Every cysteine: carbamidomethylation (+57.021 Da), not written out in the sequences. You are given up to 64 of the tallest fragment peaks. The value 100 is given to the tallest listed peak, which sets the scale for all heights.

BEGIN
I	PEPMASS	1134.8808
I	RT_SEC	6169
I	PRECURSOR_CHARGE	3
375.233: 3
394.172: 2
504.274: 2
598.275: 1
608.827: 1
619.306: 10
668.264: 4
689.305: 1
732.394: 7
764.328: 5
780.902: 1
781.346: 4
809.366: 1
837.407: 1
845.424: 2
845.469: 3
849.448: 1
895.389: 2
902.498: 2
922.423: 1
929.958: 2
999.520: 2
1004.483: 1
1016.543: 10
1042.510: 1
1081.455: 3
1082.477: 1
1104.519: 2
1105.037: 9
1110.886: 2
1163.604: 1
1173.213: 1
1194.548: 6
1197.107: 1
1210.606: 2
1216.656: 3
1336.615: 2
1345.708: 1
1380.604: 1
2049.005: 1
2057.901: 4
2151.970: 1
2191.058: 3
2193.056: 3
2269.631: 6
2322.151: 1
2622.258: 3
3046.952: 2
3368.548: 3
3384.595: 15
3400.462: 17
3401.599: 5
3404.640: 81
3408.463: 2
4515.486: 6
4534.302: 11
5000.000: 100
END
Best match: DFNQYLNDAIADFSVENTESLNGLLDELSR 0.99
Calculated monoisotopic mass: 3401.5899 Da
Mass error: +9.0 ppm
Explained intensity: 26%
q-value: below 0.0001
Measured neutral mass: 3401.621 Da
Stretches of unproven order: D1-Y5, A11-D12, F13-V15, N17-T18, S20-L21, L28-R30
Ions assigned: 375.233 (y(3)), 504.274 (y(4)), 608.827 (y(11)(2+)), 619.306 (y(5)), 668.264 (b(5)), 732.394 (y(6)), 764.328 (b(6)-NH3), 780.902 (y(14)(2+)), 781.346 (b(6)), 845.424 (y(15)(2+)), 845.469 (y(7)), 895.389 (b(7)), 902.498 (y(8)), 929.958 (y(17)-NH3(2+)), 999.520 (y(9)-NH3), 1016.543 (y(9)), 1081.455 (b(9)), 1105.037 (y(20)(2+)), 1194.548 (b(10)), 1197.107 (y(22)(2+)), 1216.656 (y(11)), 1345.708 (y(12)), 1380.604 (b(12)), 2057.901 (b(18)), 2191.058 (y(20)-H2O), 2322.151 (y(21)), 2622.258 (y(24))

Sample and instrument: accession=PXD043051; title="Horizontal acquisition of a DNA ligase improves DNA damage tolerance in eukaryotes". Sample from Adineta vaga. Experimental condition: material: whole animal soluble protein extract. Digestion: trypsin. Instrument for these spectra: timsTOF Pro.